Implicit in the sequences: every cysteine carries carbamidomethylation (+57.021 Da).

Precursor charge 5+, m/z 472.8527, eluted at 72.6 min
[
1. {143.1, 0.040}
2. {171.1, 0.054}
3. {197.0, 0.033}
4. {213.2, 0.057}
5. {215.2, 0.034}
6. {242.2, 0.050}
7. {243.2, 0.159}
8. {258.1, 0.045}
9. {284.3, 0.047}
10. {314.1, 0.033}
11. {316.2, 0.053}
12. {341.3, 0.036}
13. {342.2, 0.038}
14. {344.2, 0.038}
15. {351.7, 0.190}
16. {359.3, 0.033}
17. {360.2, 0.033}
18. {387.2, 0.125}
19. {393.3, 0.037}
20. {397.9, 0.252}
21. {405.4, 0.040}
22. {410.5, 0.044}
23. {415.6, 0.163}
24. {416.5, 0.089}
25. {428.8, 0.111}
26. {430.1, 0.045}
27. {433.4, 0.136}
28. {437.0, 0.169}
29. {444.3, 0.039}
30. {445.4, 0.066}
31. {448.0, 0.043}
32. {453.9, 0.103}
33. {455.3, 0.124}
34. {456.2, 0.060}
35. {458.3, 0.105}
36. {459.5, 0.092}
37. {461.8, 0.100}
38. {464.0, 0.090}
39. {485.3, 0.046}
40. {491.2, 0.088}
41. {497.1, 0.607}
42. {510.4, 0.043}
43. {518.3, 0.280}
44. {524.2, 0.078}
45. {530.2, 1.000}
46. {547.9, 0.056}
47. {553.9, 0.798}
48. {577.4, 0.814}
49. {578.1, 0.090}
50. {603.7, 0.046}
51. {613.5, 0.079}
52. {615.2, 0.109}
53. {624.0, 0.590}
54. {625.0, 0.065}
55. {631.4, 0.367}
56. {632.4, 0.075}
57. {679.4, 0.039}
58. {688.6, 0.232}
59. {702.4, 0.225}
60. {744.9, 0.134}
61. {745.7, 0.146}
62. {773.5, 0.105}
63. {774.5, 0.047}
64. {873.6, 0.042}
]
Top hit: SGLEMLAAVLEPLYHIHAMHK
Match probability: 99%
Modifications: none
Molecular formula: C107H170N28O28S2
Calculated mass: 2359.2181 Da
Precursor mass error: +3.8 ppm
Bonds covered: 10 of 20
Protein's organism: Trypanosoma brucei
Fragment ions: 530.2 [y13 3+]; 577.4 [y15 3+]; 553.9 [y14 3+]; 497.1 [y12 3+]; 624.0 [y10 2+]; 631.4 [b6]; 518.3 [b5]; 688.6 [y11 2+]; 702.4 [b7]; 351.7 [b7 2+]; 744.9 [y12 2+]; 387.2 [b4]; 773.5 [b8]; 632.4 [b6 isotope]; 284.3 [y2]; 774.5 [b8 isotope]; 873.6 [y7]

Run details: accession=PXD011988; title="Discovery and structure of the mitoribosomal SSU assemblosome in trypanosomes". Sample from Trypanosoma brucei brucei TREU927. Experimental condition: strain: TREU927; material: affinity-purified mitoribosomal small subunit assembly intermediate. Proteolysis was carried out with trypsin. Acquisition instrument: LTQ Orbitrap Elite. Expect fragment mass errors of up to 0.5 m/z.